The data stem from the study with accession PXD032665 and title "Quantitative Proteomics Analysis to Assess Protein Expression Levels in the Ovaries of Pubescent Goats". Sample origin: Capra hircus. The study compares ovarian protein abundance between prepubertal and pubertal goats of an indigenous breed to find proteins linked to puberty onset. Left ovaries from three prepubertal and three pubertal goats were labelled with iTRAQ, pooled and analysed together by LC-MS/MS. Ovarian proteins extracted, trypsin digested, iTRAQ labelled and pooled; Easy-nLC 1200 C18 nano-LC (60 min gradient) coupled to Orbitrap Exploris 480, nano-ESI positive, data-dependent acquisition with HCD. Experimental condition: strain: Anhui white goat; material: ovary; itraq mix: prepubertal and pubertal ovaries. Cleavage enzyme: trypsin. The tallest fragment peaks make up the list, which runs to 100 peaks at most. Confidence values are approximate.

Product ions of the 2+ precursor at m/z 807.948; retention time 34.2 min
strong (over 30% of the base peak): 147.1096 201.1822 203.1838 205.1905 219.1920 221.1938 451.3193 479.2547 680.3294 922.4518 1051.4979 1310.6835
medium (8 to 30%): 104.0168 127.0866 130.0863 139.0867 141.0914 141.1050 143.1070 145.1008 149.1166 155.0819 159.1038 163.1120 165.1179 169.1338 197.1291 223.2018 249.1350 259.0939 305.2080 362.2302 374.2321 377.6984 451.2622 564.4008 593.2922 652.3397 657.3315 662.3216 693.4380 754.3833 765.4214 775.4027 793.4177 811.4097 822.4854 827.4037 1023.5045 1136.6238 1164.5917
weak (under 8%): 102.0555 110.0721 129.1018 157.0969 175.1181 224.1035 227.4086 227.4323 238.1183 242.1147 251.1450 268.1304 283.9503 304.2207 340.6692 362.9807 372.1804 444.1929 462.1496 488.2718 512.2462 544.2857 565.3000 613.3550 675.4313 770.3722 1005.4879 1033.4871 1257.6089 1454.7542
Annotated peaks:
y1 +K[+304.2054] 451.3193
y2 +I 564.4008
y3 +E 693.4380
y4 +E 822.4854
y7 +NSL 1136.6238
b1 +[+304.2054]-C[+71.0371] 479.2547
b2 +N 593.2922
b3 +S 680.3294
b4 +L 793.4177
b5 +E 922.4518
b6 +E 1051.4979
b7 +I 1164.5917
y3-H2O 675.4313
b3-H2O 662.3216
b4-H2O 775.4027
b6-H2O 1033.4871
a1 451.2622
a2 565.3000
a3 652.3397
a4 765.4214
a6 1023.5045
imm(E) 102.0555
ID: [+304.2054]-C[+71.0371]NSLEEIK[+304.2054] (90%)
Modified residues: an iTRAQ 8-plex tag on the N-terminus, propionamide on C1 and an iTRAQ 8-plex tag on K8 | Theoretical neutral mass: 1613.8908 Da | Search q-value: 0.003 | Observed mass: 1613.881 Da